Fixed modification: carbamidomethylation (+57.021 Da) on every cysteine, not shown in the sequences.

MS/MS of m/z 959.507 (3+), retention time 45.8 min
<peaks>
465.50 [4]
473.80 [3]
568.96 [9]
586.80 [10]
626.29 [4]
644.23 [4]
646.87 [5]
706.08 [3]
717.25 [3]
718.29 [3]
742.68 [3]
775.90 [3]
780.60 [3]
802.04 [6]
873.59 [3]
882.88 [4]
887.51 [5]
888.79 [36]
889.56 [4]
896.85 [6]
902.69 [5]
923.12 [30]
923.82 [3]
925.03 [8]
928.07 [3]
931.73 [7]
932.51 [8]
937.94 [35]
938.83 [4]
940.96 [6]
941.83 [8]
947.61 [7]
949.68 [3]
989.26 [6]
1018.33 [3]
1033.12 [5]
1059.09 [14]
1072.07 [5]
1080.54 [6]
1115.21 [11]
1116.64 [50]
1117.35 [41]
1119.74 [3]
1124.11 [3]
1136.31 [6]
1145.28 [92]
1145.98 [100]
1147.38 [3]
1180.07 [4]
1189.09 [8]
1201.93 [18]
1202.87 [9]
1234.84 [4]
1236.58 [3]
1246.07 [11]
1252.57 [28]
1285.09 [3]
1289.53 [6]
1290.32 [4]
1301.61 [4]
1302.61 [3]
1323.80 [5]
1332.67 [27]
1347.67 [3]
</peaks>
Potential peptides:
#1 IVCTIGPASESVETLVKLM(+15.99)NAGMNVAR | medium, 80%
#2 IVCTIGPASESVETLVKLMNAGM(+15.99)NVAR | very low, 15%
Same sequence; the site is what is uncertain.
From protein: Pyruvate kinase (C8U37_10753, A0A2T5ILI6)
Residues: 6-32
Taxon: Trichococcus patagoniensis
Neutral mass: 2875.499 Da
Explained peaks (first sequence): b6-18 626.29, b6 644.23, y25^3+ 888.79, y17^2+ 925.03, b18^2+ 949.68, y19^2+ 1033.12, y21^2+ 1116.64, y22^2+ 1145.98, y23^2+ 1201.93, y24^2+ 1252.57, y25^2+ 1332.67

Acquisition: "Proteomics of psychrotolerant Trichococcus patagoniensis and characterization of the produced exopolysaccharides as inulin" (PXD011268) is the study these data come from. This one is from Trichococcus patagoniensis. The peptides result from digestion with trypsin. The mass spectrometer used was LTQ Orbitrap, with CID as the fragmentation method. Fragments were measured at unit resolution, so match them within 0.5 m/z.